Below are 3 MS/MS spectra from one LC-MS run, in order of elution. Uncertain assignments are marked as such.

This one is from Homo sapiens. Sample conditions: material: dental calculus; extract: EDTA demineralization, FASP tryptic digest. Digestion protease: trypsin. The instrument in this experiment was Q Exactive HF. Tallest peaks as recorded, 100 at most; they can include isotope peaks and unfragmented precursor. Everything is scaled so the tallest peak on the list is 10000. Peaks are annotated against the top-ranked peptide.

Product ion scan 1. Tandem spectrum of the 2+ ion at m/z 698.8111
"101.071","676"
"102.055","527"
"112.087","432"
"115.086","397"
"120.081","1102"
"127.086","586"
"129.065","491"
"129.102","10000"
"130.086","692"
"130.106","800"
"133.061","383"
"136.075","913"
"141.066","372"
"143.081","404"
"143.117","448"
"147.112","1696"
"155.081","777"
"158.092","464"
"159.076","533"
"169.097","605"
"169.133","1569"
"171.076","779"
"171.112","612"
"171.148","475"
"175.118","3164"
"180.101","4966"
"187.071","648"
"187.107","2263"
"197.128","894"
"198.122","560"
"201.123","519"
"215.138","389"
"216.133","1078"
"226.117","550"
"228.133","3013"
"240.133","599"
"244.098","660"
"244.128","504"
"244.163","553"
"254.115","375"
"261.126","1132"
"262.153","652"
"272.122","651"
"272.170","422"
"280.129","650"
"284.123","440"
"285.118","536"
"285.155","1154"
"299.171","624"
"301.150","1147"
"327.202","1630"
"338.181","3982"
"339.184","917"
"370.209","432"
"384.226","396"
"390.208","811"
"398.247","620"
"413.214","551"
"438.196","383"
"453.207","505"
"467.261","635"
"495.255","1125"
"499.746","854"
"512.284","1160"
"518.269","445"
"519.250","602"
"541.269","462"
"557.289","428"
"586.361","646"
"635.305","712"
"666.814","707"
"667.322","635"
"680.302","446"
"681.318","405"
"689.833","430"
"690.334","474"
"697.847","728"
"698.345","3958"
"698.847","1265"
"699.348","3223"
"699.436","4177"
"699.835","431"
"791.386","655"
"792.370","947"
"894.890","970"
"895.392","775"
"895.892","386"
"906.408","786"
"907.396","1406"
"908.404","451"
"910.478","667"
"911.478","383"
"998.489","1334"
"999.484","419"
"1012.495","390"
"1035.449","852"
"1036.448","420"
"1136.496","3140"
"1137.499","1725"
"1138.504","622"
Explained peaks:
* 101.071 = immonium Q
* 112.087 = immonium R-NH3
* 158.092 = y1-NH3+
* 175.118 = y1+
* 197.128 = b2-CH4SO+
* 261.126 = b2+
* 262.153 = y2+
* 390.208 = y3+
* 519.250 = y4+
* 666.814 = prec-CH4SO++
* 667.322 = prec-CH4SO++ isotope
* 792.370 = y6+
* 907.396 = y7+
* 908.404 = y7+ isotope
* 1035.449 = y8+
* 1036.448 = y8+ isotope
* 1136.496 = y9+
* 1137.499 = y9+ isotope
* 1138.504 = y9+ 2nd isotope
Candidate: LM(+15.99)TQDC(+57.02)LQ(+0.98)QSR
Assignment confidence: 0.75
Competing matches: LM(+15.99)TQ(+0.98)DC(+57.02)LQQSR (prob. 0.15)
Protein's organism: Homo sapiens

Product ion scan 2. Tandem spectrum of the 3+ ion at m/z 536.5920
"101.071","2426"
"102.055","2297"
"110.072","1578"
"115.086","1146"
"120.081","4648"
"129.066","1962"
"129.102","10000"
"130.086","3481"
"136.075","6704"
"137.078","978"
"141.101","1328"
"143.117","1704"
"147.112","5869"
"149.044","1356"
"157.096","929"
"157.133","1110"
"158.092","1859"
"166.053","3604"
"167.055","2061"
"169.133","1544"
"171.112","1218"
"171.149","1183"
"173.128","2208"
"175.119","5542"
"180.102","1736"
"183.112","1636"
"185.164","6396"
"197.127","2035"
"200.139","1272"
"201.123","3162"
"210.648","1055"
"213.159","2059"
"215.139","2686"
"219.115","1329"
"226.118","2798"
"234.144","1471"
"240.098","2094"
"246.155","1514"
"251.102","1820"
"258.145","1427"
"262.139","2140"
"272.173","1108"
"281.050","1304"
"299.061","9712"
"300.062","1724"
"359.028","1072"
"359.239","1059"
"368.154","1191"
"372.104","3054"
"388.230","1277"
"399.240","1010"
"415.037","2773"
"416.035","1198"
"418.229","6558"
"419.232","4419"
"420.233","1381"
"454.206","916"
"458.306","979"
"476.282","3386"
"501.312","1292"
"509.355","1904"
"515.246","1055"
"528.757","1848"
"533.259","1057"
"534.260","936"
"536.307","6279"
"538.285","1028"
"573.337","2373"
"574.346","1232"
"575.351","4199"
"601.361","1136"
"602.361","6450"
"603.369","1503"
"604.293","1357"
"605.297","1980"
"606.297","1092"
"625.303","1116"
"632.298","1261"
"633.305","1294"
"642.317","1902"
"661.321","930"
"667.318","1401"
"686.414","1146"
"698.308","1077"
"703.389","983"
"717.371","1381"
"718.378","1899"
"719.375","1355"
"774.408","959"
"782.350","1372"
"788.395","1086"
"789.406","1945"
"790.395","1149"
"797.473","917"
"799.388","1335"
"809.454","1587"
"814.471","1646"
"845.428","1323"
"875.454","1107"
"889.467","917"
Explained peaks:
* 102.055 = immonium E
* 110.072 = immonium H
* 129.102 = y1-H2O+
* 130.086 = y1-NH3+
* 136.075 = immonium Y
* 137.078 = immonium Y isotope
* 147.112 = y1+
* 185.164 = a2+
* 213.159 = b2+
* 262.139 = y2+
* 538.285 = y4+
* 667.318 = y5+
* 698.308 = y11++
* 782.350 = y6+
Candidate: VLM(+15.99)VETHN(+0.98)EIYDK
Assignment confidence: 0.95
Competing matches: none in contention
Mods: oxidation on M3 and deamidation on N8; Monoisotopic mass: 1606.7549 Da; Intensity explained: 22%; Cleavages seen: 6 of 12; Protein's organism: Homo sapiens; Order taken from the database: V1-L2, M3-H7, I10-Y11

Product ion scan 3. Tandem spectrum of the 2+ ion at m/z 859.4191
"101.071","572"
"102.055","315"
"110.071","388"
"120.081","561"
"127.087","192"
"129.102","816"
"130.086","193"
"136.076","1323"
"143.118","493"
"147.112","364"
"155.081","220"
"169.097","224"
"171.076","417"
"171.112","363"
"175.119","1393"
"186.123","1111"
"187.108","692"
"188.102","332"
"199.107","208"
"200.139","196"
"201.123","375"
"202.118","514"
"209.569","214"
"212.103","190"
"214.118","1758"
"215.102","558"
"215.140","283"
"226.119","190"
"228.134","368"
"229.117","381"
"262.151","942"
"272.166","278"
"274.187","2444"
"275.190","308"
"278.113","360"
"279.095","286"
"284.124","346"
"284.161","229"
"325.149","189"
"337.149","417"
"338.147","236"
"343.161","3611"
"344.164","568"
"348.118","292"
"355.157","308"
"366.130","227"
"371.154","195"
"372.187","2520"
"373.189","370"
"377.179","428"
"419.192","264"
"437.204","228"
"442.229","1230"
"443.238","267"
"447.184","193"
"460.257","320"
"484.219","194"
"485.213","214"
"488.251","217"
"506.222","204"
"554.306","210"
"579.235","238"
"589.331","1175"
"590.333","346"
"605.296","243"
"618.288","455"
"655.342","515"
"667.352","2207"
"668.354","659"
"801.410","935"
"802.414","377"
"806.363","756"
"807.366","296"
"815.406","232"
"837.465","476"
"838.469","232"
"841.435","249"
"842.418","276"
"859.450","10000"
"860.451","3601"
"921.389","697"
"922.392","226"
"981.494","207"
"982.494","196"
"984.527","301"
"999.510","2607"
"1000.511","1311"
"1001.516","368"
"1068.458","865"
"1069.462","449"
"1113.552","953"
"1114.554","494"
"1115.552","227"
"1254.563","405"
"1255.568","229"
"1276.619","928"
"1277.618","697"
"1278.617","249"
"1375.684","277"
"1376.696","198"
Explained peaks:
* 101.071 = immonium Q
* 136.076 = immonium Y
* 171.112 = internal-PT-CO
* 175.119 = y1+
* 187.108 = a2+
* 199.107 = internal-PT
* 200.139 = internal-VQ-CO
* 201.123 = internal-SL
* 212.103 = internal-NP
* 215.102 = b2+
* 228.134 = internal-VQ
* 229.117 = internal-LD
* 274.187 = y2+
* 275.190 = y2+ isotope
* 278.113 = internal-YN
* 325.149 = b3-H2O+
* 343.161 = b3+
* 344.164 = b3+ isotope
* 372.187 = y3-NH3+
* 373.189 = y3-NH3+ isotope
* 377.179 = internal-VYN
* 442.229 = b4+
* 589.331 = y5+
* 590.333 = y5+ isotope
* 605.296 = b5+
* 801.410 = y7+
* 802.414 = y7+ isotope
* 981.494 = y9-H2O+
* 982.494 = y9-H2O+ isotope
* 999.510 = y9+
* 1000.511 = y9+ isotope
* 1001.516 = y9+ 2nd isotope
* 1113.552 = y10+
* 1114.554 = y10+ isotope
* 1115.552 = y10+ 2nd isotope
* 1276.619 = y11+
* 1277.618 = y11+ isotope
* 1278.617 = y11+ 2nd isotope
* 1375.684 = y12+
* 1376.696 = y12+ isotope
Candidate: N(+0.98)VQVYNPTPN(+0.98)SLDVR
Assignment confidence: 0.55
Competing matches: NVQ(+0.98)VYNPTPN(+0.98)SLDVR (prob. 0.45)
Protein's organism: Homo sapiens